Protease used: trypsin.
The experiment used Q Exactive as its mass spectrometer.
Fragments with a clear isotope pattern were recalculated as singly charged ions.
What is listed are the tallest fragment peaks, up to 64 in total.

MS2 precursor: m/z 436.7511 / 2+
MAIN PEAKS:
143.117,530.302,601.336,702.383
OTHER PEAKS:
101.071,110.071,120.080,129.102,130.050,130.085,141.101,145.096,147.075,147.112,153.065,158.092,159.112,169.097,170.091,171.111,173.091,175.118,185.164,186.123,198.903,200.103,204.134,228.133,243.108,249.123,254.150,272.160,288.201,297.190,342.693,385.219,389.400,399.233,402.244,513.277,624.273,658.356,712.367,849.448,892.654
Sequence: GITAQNLR (98%)
PTMs: none; Molecular formula: C36H65N13O12; Monoisotopic mass: 871.4876 Da; Share of listed intensity explained: 80%; Backbone bonds with an ion: 6 of 7; Precursor neutral mass: 871.488 Da
Assigned peaks: 175.118 (y1); 288.201 (y2); 402.244 (y3); 530.302 (y4); 601.336 (y5); 702.383 (y6); 171.111 (b2); 272.160 (b3); 158.092 (y1-NH3); 385.219 (y3-NH3); 513.277 (y4-NH3); 342.693 (y6-H2O++); 399.233 (y7-H2O++); 254.150 (b3-H2O); 143.117 (a2); 145.096 (internal TA-CO); 173.091 (internal TA); 200.103 (internal AQ); 228.133 (internal NL); 243.108 (internal QN); 101.071 (imm. Q)